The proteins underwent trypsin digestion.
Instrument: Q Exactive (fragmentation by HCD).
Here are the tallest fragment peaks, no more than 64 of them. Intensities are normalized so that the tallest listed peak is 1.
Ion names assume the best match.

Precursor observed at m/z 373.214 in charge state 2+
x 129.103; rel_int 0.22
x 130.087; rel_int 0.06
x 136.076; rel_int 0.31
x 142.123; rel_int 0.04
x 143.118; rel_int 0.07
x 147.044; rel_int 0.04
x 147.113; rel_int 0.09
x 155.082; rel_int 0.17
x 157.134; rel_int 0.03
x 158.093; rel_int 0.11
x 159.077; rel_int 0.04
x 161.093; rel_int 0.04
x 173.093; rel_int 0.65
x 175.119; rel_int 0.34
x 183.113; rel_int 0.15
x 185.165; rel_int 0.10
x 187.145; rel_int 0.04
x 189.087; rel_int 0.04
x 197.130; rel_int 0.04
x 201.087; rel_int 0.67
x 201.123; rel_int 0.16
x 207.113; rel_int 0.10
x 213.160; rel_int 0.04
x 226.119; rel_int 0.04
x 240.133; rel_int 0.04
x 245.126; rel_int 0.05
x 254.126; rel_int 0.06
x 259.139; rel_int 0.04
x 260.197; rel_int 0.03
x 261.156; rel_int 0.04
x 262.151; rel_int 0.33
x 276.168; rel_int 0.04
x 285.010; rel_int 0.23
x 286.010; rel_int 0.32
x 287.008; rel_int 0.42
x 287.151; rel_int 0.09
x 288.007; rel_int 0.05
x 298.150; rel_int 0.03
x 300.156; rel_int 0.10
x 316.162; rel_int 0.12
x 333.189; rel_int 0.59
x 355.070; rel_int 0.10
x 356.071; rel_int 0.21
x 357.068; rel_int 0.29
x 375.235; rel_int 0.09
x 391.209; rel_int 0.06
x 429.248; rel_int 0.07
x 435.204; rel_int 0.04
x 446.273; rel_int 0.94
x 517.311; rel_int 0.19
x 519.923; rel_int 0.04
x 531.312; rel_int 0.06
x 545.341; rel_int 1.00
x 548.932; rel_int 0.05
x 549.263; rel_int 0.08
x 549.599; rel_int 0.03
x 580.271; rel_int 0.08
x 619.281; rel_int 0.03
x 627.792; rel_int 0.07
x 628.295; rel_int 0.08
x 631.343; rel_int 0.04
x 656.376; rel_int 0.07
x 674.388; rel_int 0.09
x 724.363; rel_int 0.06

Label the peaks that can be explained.
545.34 is y5, 446.27 is y4, 201.09 is b2, 173.09 is a2, 333.19 is y3, 175.12 is y1, 316.16 is y3-NH3, 158.09 is y1-NH3, 185.17 is internal VL-CO, 300.16 is b3, 674.39 is y6, 656.38 is y6-H2O, 429.25 is y4-NH3, 259.14 is y2-NH3, 276.17 is y2, 159.08 is internal GT, 213.16 is internal VL

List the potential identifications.
AEVLGTR
Chance of being right: 0.99

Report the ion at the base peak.
mz=545.341; ion=y5; description=the last 5 residues (VLGTR), charge 1+

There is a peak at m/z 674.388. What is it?
m/z 674.388 is y6: the last 6 residues (EVLGTR), charge 1+.

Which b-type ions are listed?
b2 and b3.